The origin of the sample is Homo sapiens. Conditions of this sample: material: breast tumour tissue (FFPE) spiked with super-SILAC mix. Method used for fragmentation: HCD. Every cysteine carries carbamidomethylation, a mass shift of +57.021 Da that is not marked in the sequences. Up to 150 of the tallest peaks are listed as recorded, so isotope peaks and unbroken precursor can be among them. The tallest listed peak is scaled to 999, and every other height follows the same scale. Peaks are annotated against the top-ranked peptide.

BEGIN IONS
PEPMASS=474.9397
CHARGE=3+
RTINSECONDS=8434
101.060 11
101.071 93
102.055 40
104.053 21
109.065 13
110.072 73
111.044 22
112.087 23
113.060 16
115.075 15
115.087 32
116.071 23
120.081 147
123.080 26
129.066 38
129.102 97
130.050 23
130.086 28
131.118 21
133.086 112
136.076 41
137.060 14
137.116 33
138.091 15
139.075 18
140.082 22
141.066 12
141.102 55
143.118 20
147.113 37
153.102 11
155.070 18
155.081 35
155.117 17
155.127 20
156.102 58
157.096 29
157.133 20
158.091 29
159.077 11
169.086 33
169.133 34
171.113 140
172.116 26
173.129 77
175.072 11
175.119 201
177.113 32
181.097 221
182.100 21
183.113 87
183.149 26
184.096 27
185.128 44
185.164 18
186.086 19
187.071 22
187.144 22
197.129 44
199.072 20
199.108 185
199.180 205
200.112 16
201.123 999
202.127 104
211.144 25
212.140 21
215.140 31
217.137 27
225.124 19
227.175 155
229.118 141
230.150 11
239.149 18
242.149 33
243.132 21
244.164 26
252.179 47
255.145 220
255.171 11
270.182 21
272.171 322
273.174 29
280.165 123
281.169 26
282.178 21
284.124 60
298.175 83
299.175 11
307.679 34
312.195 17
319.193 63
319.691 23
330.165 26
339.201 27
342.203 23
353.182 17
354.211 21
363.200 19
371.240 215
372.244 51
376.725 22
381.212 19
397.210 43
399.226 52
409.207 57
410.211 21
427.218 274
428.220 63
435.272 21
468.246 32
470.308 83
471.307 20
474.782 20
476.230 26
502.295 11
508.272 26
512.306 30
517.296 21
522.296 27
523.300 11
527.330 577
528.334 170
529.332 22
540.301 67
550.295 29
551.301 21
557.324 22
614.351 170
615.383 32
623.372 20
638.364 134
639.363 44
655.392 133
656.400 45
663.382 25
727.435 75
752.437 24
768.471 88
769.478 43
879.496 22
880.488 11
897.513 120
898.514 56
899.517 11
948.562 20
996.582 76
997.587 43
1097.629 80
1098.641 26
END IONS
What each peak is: [(175.119, "y1"), (272.171, "y2"), (371.240, "y3"), (470.308, "y4"), (527.330, "y5"), (655.392, "y6"), (768.471, "y7"), (897.513, "y8"), (996.582, "y9"), (1097.629, "y10"), (229.118, "b2"), (427.218, "b4"), (158.091, "y1-NH3"), (255.145, "y2-NH3"), (354.211, "y3-NH3"), (638.364, "y6-NH3"), (879.496, "y8-H2O"), (880.488, "y8-NH3"), (409.207, "b4-H2O"), (508.272, "b5-H2O"), (201.123, "a2"), (298.175, "a3"), (399.226, "a4"), (129.102, "int(GV-CO)"), (157.096, "int(GV)"), (169.133, "int(VP-CO)"), (171.113, "int(PT-CO)"), (181.097, "int(PT-H2O)"), (183.149, "int(LP-CO)"), (186.086, "int(QG)"), (197.129, "int(VP)"), (199.108, "int(PT)"), (211.144, "int(LP)"), (215.140, "int(EL-CO)"), (225.124, "int(EL-H2O)"), (242.149, "int(LQ)"), (243.132, "int(EL)"), (330.165, "int(TVE)"), (342.203, "int(VEL)"), (540.301, "int(PTVEL)"), (101.071, "imm(Q)"), (102.055, "imm(E)"), (112.087, "imm(R-NH3)"), (172.116, "int(PT-CO) iso1"), (182.100, "int(PT-H2O) iso1"), (200.112, "int(PT) iso1"), (202.127, "a2 iso1"), (273.174, "y2 iso1"), (372.244, "y3 iso1"), (410.211, "b4-H2O iso1"), (428.220, "b4 iso1"), (471.307, "y4 iso1"), (528.334, "y5 iso1"), (639.363, "y6-NH3 iso1"), (656.400, "y6 iso1"), (769.478, "y7 iso1"), (898.514, "y8 iso1"), (899.517, "y8 iso2"), (997.587, "y9 iso1"), (1098.641, "y10 iso1")]
Match: DLPTVELQGVVPR, probability 99%
PTMs: none; Chemical formula: C63H107N17O20; Calculated monoisotopic mass: 1421.7878 Da; Bonds covered: 11 of 12; From protein: Coagulation factor XIII A chain (F13A1, P00488); Location: 26-38; Taxon: Homo sapiens; Order not fixed by the main ion series: D1-L2